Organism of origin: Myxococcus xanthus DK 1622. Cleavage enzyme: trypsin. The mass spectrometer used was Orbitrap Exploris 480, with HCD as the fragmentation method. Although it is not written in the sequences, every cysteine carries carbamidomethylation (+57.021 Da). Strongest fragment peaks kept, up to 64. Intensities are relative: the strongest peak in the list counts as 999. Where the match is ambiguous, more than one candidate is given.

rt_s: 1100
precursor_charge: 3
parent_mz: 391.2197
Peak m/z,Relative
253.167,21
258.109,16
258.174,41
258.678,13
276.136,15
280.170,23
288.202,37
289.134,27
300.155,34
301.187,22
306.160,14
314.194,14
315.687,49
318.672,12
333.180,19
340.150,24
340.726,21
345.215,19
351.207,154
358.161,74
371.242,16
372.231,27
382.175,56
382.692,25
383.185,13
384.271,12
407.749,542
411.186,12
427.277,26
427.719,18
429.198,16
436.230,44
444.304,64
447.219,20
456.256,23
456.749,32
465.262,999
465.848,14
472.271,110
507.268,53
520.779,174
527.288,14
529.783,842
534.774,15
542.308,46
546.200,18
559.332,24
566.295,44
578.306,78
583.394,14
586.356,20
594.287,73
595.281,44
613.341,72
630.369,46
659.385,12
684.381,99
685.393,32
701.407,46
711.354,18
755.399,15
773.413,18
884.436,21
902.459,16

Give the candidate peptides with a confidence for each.
LEDLAADIRR (very strong, 99%)

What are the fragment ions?
258.109: int. AAD
280.170: y4^2
300.155: int. DLA
314.194: y2-NH3
315.687: y5^2
340.150: b3-H2O
351.207: y6^2
358.161: b3
407.749: y7^2
427.277: y3-NH3
429.198: int. EDLA
444.304: y3
456.256: y8-H2O^2
456.749: y8-NH3^2
465.262: y8^2
520.779: y9-H2O^2
529.783: y9^2
542.308: y4-NH3
559.332: y4
613.341: y5-NH3
630.369: y5
684.381: y6-NH3
701.407: y6

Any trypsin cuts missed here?
Yes: after R9 (1 in all).

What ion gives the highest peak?
The ion y8^2 gives the peak at m/z 465.262; it corresponds to the last 8 residues (DLAADIRR), charge 2+.

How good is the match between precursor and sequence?
From the calculated m/z, 391.2192, an error of +1.4 ppm follows.